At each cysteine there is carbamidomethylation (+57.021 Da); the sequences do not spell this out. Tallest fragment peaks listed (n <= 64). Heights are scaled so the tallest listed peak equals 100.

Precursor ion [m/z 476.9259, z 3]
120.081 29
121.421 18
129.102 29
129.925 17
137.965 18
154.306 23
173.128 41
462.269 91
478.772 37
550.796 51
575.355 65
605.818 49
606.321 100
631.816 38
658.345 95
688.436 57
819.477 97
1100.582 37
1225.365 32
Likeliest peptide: LSQSGHMLLSLSR
Match probability: 0.99
Modifications: none
Elemental formula: C60H105N19O19S
Theoretical neutral mass: 1427.7555 Da
Error: +0.3 ppm
Explained intensity: 78%
Bonds covered: 7 of 12
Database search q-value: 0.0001
Measured neutral mass: 1427.756 Da
Order not fixed by the main ion series: S2-Q3, S4-G5, S10-R13
Ion assignments: 462.269 (y4); 575.355 (y5); 688.436 (y6); 819.477 (y7); 478.772 (y8++); 1100.582 (y10); 550.796 (y10++); 658.345 (y12++); 605.818 (y11-H2O++); 606.321 (y11-NH3++); 173.128 (a2)

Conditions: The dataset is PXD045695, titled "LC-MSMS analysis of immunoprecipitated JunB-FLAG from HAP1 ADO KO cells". The origin of the sample is Homo sapiens. The peptides come from proteins digested with trypsin. Instrument: Orbitrap Eclipse (fragmentation by HCD).